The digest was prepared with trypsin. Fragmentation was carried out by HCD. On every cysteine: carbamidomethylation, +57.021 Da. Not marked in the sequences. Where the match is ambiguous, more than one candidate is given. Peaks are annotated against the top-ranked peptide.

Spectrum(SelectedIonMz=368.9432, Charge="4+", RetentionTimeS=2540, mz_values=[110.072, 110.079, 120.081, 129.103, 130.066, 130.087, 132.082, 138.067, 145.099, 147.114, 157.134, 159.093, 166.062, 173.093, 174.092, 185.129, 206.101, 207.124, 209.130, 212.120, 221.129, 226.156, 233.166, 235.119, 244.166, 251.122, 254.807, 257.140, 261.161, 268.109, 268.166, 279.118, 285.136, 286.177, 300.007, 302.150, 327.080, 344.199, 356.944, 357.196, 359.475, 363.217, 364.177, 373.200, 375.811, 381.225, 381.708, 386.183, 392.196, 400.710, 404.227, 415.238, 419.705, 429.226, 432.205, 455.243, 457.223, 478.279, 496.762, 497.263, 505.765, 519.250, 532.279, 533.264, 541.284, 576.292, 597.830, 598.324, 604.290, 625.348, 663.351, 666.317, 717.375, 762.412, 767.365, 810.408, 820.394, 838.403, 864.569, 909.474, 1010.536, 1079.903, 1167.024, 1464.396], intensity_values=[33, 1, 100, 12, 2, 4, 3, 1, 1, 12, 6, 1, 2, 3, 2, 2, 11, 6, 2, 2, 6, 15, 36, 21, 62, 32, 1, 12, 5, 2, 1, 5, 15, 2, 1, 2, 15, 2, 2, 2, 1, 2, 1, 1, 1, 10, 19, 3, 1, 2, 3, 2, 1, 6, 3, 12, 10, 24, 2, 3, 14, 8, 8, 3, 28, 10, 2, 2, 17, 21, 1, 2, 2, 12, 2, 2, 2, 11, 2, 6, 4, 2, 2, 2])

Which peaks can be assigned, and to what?
y1 = 147.114, y2 = 244.166, y3 = 381.225, y4 = 478.279, y5 = 625.348, y6 = 762.412, y6²⁺ = 381.708, y6³⁺ = 254.807, y7 = 909.474, y7²⁺ = 455.243, y8 = 1010.536, y8²⁺ = 505.765, y9²⁺ = 541.284, y10²⁺ = 597.830, b2 = 279.118, b3 = 392.196, y1-H2O = 129.103, y1-NH3 = 130.087, y2-H2O = 226.156, y3-H2O = 363.217, y6-NH3²⁺ = 373.200, y8-H2O²⁺ = 496.762, y9-H2O²⁺ = 532.279, a2 = 251.122, internal AT-CO = 145.099, internal IA-CO = 157.134, internal AT = 173.093, internal IA = 185.129, internal PH-CO = 207.124, internal FI-CO = 233.166, internal PH = 235.119, internal FH-CO = 257.140, internal FI = 261.161, internal IAT-H2O = 268.166, internal FH = 285.136, internal IAT = 286.177, internal TFH = 386.183, internal FHF = 432.205, internal ATFH = 457.223, internal HFPH = 519.250, Imm-H = 110.072, Imm-F = 120.081

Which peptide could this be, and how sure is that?
MFIATFHFPHPK
Match confidence: almost certain, 99%

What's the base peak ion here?
That peak, m/z 120.081, is Imm-F: the immonium ion of phenylalanine.